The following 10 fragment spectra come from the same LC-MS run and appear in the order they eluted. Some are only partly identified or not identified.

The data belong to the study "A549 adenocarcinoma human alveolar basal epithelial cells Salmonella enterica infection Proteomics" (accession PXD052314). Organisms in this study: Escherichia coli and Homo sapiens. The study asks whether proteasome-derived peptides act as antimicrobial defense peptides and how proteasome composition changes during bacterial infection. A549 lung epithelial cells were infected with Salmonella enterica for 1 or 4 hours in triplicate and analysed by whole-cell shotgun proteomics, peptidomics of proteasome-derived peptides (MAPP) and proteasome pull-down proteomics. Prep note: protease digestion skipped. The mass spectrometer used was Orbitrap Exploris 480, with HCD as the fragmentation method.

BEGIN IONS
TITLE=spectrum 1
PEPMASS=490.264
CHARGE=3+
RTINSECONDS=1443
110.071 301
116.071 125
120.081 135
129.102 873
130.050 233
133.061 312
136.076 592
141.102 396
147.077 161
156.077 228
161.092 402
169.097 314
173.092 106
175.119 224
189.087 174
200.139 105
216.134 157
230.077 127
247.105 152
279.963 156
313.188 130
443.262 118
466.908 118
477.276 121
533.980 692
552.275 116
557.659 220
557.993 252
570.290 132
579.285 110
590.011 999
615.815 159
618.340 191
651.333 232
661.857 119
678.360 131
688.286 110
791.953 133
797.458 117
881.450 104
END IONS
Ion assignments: 110.071 -> imm. H; 130.050 -> y(1)-NH3; 147.077 -> y(1); 216.134 -> b(2); 443.262 -> b(4); 618.340 -> b(11)(2+); 661.857 -> b(12)(2+)
Likeliest peptide: SKNIKLGIHEDSQ - fairly confident
Matched intensity: 13%
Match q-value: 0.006
Protein: Heat shock protein HSP 90-alpha (HSP90AA1, P07900)
Observed mass: 1467.770 Da

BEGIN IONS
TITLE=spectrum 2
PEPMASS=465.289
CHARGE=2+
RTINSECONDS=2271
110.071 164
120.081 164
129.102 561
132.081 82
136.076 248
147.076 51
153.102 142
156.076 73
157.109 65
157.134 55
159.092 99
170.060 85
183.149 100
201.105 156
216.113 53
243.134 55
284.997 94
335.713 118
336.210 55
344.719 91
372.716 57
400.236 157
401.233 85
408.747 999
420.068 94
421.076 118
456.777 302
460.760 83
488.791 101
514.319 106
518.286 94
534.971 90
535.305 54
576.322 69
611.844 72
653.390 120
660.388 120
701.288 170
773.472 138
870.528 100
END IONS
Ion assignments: no assignments
Likeliest peptide: no peptide assigned
Observed mass: 928.563 Da

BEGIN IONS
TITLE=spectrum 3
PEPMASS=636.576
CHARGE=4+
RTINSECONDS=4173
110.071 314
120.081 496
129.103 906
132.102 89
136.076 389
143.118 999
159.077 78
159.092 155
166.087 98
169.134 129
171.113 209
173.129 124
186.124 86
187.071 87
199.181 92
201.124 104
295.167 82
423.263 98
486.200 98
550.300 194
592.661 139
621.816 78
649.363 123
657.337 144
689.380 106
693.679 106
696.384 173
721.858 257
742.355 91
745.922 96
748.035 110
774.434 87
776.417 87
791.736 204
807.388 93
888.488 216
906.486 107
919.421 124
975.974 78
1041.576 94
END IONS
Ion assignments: 110.071 -> imm. H; 120.081 -> imm. F; 132.102 -> y(1); 136.076 -> imm. Y; 143.118 -> a(2); 159.077 -> int TG; 159.092 -> imm. W; 171.113 -> b(2); 295.167 -> y(2); 423.263 -> y(3); 696.384 -> y(12)(2+); 791.736 -> y(22)(3+)
Likeliest peptide: GLGDTGHGWAEAFAGIRSSHIKYI - tentative
Observed mass: 2542.275 Da

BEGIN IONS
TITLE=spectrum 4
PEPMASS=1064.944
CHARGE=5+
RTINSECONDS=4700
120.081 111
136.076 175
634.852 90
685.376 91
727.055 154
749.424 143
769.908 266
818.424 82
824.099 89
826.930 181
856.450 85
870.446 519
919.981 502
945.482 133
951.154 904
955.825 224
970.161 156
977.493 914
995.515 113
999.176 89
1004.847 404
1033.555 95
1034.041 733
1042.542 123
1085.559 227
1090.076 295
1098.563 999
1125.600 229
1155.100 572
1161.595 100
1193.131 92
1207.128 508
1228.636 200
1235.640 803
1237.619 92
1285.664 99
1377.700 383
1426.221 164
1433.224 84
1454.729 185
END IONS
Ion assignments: no assignments
Likeliest peptide: no confident match
Observed mass: 5319.684 Da

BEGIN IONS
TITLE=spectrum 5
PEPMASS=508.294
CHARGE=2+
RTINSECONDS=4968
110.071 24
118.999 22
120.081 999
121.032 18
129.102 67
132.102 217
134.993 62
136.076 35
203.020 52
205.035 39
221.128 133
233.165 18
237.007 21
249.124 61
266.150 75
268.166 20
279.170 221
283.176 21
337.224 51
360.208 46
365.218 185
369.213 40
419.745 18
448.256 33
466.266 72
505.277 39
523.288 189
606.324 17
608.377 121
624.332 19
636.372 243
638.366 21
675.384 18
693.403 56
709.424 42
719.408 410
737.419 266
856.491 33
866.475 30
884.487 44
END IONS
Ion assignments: 120.081 -> imm. F; 132.102 -> y(1); 221.128 -> int TF-CO; 249.124 -> int TF; 266.150 -> b(3); 268.166 -> int PAV; 279.170 -> y(2); 337.224 -> a(4); 365.218 -> b(4); 369.213 -> int PAVT; 448.256 -> b(5)-H2O; 466.266 -> b(5); 505.277 -> b(6)-H2O; 523.288 -> b(6); 608.377 -> a(7); 636.372 -> b(7); 709.424 -> a(8); 719.408 -> b(8)-H2O; 737.419 -> b(8); 856.491 -> a(9); 866.475 -> b(9)-H2O; 884.487 -> b(9)
Likeliest peptide: PPAVTGITFL - confident
Matched intensity: 86%
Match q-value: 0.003
Protein: Fructose-bisphosphate aldolase A (ALDOA, P04075)
Observed mass: 1014.573 Da

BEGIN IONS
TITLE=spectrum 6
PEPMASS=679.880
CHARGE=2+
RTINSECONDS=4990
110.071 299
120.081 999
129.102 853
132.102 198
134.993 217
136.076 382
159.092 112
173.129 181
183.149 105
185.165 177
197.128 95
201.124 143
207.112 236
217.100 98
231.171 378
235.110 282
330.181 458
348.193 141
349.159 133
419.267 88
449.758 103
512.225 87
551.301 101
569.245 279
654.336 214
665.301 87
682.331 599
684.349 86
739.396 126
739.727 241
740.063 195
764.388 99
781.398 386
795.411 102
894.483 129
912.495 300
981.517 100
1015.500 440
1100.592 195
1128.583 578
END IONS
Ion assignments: 110.071 -> imm. H; 120.081 -> imm. F; 132.102 -> y(1); 136.076 -> imm. Y; 173.129 -> int SL-CO; 197.128 -> int VP; 201.124 -> int SL; 207.112 -> a(2); 217.100 -> b(2)-H2O; 231.171 -> y(2); 235.110 -> b(2); 330.181 -> b(3)-H2O; 348.193 -> b(3); 512.225 -> int PHNY; 569.245 -> int PHNYG; 682.331 -> int PHNYGL; 795.411 -> b(7); 912.495 -> y(8); 1015.500 -> b(9); 1100.592 -> a(10); 1128.583 -> b(10)
Likeliest peptide: FSLVPHNYGLVL - fairly confident
Matched intensity: 65%
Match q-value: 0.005
Protein: Protein Niban 2 (NIBAN2, Q96TA1)
Observed mass: 1357.745 Da

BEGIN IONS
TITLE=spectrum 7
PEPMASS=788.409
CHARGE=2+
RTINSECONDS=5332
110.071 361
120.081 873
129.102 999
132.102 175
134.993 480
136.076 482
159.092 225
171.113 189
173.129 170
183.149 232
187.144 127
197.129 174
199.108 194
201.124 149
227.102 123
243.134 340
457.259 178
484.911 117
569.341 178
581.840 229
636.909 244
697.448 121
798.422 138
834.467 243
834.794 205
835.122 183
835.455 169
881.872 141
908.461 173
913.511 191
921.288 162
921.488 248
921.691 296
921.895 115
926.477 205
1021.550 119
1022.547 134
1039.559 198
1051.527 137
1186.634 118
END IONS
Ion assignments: 110.071 -> imm. H; 120.081 -> imm. F; 132.102 -> y(1); 136.076 -> imm. Y; 243.134 -> y(2)-H2O; 798.422 -> b(7); 908.461 -> b(8)-H2O; 926.477 -> b(8); 1021.550 -> b(9)-H2O; 1022.547 -> b(9)-NH3; 1039.559 -> b(9); 1186.634 -> b(10)
Likeliest peptide: EAAIYHLQLFEEL - fairly confident
Matched intensity: 35%
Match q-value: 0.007
Protein: Pyruvate kinase PKM (PKM, P14618)
Observed mass: 1574.803 Da

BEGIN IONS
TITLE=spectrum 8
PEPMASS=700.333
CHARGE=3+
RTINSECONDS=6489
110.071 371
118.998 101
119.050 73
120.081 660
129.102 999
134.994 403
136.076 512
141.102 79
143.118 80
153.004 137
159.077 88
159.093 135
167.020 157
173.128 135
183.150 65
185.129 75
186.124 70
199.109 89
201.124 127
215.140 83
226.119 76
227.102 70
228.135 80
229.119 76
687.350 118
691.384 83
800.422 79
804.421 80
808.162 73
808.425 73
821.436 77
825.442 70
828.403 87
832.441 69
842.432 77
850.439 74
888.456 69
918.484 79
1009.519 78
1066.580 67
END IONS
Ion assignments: no assignments
Likeliest peptide: no reliable match
Observed mass: 2097.977 Da

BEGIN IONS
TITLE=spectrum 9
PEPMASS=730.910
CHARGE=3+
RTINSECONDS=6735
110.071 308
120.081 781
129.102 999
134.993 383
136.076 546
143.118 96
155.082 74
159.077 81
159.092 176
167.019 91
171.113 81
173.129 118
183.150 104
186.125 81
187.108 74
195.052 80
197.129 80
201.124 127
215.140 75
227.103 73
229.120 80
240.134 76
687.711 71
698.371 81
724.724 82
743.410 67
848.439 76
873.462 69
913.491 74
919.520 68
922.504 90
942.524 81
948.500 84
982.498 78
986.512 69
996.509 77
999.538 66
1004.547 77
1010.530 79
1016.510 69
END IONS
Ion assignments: no assignments
Likeliest peptide: unassigned
Observed mass: 2189.708 Da

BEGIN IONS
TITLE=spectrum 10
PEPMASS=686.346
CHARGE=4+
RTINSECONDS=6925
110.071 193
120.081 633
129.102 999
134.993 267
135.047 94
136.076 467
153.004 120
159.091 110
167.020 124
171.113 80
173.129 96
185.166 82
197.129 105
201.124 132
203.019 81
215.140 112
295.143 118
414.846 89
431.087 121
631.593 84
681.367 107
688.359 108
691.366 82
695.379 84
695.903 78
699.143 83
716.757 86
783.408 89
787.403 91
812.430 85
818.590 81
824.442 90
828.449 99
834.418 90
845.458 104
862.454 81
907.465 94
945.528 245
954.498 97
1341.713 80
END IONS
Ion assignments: no assignments
Likeliest peptide: no reliable match
Observed mass: 2741.355 Da